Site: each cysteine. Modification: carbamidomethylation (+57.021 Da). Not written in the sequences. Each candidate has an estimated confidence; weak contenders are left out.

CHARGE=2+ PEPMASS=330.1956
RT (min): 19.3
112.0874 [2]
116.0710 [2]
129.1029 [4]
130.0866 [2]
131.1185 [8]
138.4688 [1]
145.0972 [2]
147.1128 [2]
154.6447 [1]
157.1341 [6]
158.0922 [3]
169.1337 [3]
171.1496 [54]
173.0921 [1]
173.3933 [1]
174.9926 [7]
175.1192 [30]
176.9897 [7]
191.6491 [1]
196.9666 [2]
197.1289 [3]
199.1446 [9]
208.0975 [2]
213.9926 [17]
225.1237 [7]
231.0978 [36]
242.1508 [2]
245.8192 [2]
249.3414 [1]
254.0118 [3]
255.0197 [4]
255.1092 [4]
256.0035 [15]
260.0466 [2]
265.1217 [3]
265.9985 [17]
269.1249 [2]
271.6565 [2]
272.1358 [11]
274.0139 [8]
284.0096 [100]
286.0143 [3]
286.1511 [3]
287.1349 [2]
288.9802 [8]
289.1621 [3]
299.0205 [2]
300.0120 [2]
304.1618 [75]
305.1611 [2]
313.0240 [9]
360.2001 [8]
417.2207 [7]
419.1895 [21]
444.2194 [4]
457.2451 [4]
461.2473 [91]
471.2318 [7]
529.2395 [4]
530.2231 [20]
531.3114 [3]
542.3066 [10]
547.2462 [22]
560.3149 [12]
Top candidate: VVTANR [99%]
Chemical formula: C27H50N10O9; Error: +0.6 ppm; Matched intensity: 34%; Cleavages seen: 5 of 5; Neutral mass: 658.377 Da; Residues whose order the peaks leave open: none
Assigned peaks: y1+ (175.12), y2+ (289.16), y3+ (360.20), y4+ (461.25), y5+ (560.31), b2+ (199.14), y1-NH3+ (158.09), y2-NH3+ (272.14), y4-NH3+ (444.22), y5-H2O+ (542.31), y5-H2O++ (271.66), a2+ (171.15), internal TAN-H2O (269.12), internal TAN (287.13), imm. R-NH3 (112.09)

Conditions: The sample was taken from Homo sapiens. Fragmentation was carried out by HCD.